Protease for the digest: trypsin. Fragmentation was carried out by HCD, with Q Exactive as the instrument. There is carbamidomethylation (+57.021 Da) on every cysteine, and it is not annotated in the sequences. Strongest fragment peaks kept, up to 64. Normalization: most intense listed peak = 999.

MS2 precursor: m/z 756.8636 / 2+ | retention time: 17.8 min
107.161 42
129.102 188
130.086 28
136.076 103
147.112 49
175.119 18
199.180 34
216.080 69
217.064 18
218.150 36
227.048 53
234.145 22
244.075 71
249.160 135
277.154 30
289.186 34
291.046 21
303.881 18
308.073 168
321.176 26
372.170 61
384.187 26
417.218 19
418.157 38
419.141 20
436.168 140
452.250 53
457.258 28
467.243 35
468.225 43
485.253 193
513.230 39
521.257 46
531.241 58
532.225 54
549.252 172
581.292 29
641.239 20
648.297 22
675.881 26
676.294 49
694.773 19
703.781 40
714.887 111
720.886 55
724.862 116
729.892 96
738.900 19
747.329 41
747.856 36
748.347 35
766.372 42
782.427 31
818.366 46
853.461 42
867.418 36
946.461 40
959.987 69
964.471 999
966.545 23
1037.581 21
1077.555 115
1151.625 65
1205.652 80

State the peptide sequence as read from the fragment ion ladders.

The neutral mass of the precursor (m/z 756.8636, 2+) is 1511.713 Da.

In the y series, reading runs from the C-terminus and begins at water plus a proton (19.018):
y1 147.112: +128.094 = K
y2 218.150: +71.038 = A
y3 289.186: +71.036 = A
y4 452.250: +163.064 = Y
y5 581.292: +129.042 = E
y7 766.372: +185.080 = perhaps A + N, or G + Q (order unknown)
y8 867.418: +101.046 = T
y9 964.471: +97.053 = P
y10 1077.555: +113.084 = L/I
y11 1205.652: +128.097 = K
MH+ - last y ion: 307.07 = perhaps C(+57.02) + M(+15.99) (order unknown)

Reading from the N-terminal end, the b series starts at a proton (1.007):
b2 308.073: +307.066 = perhaps C(+57.02) + M(+15.99) (order unknown)
b3 436.168: +128.095 = K
b4 549.252: +113.084 = L/I

That gives <307.066>KLPT<185.080>EYAAK; these steps do not settle the rest. Any L could be I.

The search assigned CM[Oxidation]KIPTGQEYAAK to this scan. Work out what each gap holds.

C[Carbamidomethyl]M[Oxidation] accounts for the 307.066 gap (calc. 307.066).
GQ accounts for the 185.080 gap (calc. 185.080).
Total: 1511.711 Da calculated, 1511.713 Da from the precursor.

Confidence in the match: near certain
What each peak is:
ion	m/z
y1-H2O	129.102
y1-NH3	130.086
imm(Y)	136.076
y1	147.112
y2	218.150
b2-CH4SO	244.075
y3	289.186
b2	308.073
b3-CH4SO	372.170
int. PTGQ	384.187
b3-H2O	418.157
b3-NH3	419.141
b3	436.168
y4	452.250
b4-CH4SO	485.253
int. PTGQE	513.230
a4	521.257
b9++	531.241
b4-NH3	532.225
b4	549.252
y5	581.292
int. PTGQEY	676.294
precursor-CH4SO++	724.862
precursor-H2O++	747.856
precursor-NH3++	748.347
y7	766.372
y8	867.418
y9-H2O	946.461
y9	964.471
y10	1077.555
y11	1205.652